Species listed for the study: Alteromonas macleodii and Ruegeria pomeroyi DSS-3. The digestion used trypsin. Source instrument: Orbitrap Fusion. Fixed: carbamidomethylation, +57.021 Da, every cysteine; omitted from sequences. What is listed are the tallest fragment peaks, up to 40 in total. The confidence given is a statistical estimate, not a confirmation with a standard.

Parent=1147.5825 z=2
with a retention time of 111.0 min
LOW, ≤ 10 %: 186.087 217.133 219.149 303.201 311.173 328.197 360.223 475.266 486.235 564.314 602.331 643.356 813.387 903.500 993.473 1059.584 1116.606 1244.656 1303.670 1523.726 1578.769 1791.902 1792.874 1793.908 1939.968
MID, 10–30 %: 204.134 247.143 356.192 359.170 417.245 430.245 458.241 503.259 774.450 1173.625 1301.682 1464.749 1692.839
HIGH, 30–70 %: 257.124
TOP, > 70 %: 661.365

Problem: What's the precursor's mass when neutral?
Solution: Computed: 2293.150 Da. Method: (m/z − 1.00728) × 2.

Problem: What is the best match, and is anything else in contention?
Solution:
#1 AGQVFVNNYGAGGGVELPFGGVGK, confident

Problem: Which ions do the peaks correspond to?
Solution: 186.087 = internal GQ; 204.134 = y2; 219.149 = internal VF-CO; 247.143 = internal VF; 257.124 = b3; 303.201 = y3; 328.197 = a4; 356.192 = b4; 359.170 = internal PFGG; 360.223 = y4; 417.245 = y5; 458.241 = internal PFGGV; 475.266 = a5; 486.235 = b5-NH3; 503.259 = b5; 564.314 = y6; 602.331 = b6; 661.365 = y7; 774.450 = y8; 813.387 = b8-NH3; 903.500 = y9; 993.473 = b9; 1059.584 = y11; 1116.606 = y12; 1173.625 = y13; 1244.656 = y14; 1301.682 = y15; 1464.749 = y16; 1692.839 = y18; 1791.902 = y19

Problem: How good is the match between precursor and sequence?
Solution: The calculated m/z equals 1147.5818; accordingly, the error equals +0.6 ppm.